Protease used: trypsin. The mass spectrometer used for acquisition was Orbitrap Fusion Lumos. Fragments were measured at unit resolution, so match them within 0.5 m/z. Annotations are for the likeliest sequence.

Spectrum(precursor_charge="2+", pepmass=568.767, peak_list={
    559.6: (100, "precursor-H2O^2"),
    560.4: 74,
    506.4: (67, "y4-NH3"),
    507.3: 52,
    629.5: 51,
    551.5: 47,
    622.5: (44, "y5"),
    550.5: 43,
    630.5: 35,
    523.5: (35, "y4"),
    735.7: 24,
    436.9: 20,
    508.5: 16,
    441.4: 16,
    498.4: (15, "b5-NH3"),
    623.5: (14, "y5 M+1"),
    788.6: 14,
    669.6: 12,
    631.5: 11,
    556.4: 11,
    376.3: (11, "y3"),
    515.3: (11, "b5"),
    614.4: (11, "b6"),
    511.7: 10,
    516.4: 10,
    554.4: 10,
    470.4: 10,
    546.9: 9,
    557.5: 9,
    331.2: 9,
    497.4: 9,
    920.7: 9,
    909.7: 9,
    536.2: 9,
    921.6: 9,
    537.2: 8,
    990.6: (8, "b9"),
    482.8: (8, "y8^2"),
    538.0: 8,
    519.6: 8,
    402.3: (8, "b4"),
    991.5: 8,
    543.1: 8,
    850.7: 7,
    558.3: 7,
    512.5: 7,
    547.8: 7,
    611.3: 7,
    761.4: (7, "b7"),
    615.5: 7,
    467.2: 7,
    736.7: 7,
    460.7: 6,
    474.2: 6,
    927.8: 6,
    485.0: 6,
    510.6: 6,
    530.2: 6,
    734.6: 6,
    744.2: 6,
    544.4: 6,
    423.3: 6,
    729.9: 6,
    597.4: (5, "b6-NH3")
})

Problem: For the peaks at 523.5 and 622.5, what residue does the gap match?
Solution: The interval measures 99.0 and matches valine (V), residue mass 99.1.

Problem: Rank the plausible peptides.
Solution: DGNDLVM[+15.9949]TQK (99%)